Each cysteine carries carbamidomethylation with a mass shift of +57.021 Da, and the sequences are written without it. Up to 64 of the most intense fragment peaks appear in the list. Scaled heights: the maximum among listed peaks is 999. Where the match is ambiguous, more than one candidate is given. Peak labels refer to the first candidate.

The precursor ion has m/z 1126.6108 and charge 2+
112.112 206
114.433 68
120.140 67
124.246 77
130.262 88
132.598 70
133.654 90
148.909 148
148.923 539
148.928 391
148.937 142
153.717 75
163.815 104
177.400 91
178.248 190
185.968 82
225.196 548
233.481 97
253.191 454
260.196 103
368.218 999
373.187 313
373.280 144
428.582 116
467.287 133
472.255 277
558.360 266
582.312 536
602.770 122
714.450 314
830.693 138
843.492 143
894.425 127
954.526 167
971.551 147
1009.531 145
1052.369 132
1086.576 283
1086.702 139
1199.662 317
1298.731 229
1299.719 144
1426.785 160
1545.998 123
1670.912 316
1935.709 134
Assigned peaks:
* 260.196 = y2
* 373.280 = y3
* 558.360 = y5
* 714.450 = y7
* 843.492 = y8
* 971.551 = y9
* 1086.576 = y10
* 1199.662 = y11
* 1298.731 = y12
* 1426.785 = y13
* 1670.912 = y15
* 253.191 = b2
* 368.218 = b3
* 467.287 = b4
* 582.312 = b5
* 954.526 = y9-NH3
* 112.112 = a1
* 225.196 = a2
* 373.187 = internal PFQ
* 472.255 = internal PFQV
Interpretation: [Delta:H(2)C(2)]-ILDVDPFQVLDQEGVGQLIK [0.90]
Error: -1.3 ppm; Intensity explained: 62%; Bonds covered: 14 of 19; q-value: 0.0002

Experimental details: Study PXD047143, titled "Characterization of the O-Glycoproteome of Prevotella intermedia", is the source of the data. The biological source of the sample is Prevotella intermedia ATCC 25611 = DSM 20706. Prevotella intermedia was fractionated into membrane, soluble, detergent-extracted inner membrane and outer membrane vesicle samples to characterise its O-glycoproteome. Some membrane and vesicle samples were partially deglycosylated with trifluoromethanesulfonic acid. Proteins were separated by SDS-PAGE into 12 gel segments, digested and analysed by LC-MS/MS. Sample details: strain: ATCC 25611. Protease for the digest: trypsin. Mass spectrometer used: Orbitrap Fusion Lumos.